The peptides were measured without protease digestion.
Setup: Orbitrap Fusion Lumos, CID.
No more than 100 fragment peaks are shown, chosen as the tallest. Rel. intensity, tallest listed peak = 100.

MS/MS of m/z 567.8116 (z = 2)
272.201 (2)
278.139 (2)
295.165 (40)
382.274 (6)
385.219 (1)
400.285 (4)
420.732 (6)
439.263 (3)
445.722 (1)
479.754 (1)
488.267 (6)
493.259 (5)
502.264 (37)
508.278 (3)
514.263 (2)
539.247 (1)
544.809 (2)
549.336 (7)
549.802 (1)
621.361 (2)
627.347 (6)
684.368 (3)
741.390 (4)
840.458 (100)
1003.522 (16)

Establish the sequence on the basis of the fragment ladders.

In neutral form, the 2+ precursor at m/z 567.8116 has a mass of 1133.609 Da.

y series, C-terminal end first, starting from the mass of water plus a proton (19.018):
y2 295.165: +276.147 = a gap that may be L/I + Y (this step gives no order)
y? 508.278: +213.113 = a gap that may be G + R, or N + V (this step gives no order)
y? 621.361: +113.083 = L/I
From the last y ion to the whole peptide (MH+): 513.25 = residues left unassigned

b ladder (N-terminus first), start = proton (1.007):
b? 385.219: +384.212 = residues left unassigned
b? 514.263: +129.044 = E
b? 627.347: +113.084 = L/I
b? 684.368: +57.021 = G
b? 741.390: +57.022 = G
b? 840.458: +99.068 = V
b? 1003.522: +163.064 = Y
Gap from the last b ion to MH+ - H2O: 113.08 = L/I

So far the sequence reads <384.212>ELGGVYL, with masses in place of the unread parts. Leu and Ile weigh the same, so both are written L.

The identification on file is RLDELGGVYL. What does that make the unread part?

RLD accounts for the 384.212 gap (calc. 384.212).
The whole peptide comes to 1133.608 Da, against 1133.609 measured.

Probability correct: 0.99
Fragment annotation: 840.458 (b8); 295.165 (y2); 502.264 (b9(2+)); 1003.522 (b9); 420.732 (b8(2+)); 627.347 (b5); 493.259 (b9-18(2+)); 741.390 (b7); 508.278 (y5); 684.368 (b6); 514.263 (b4); 621.361 (y6); 385.219 (b3)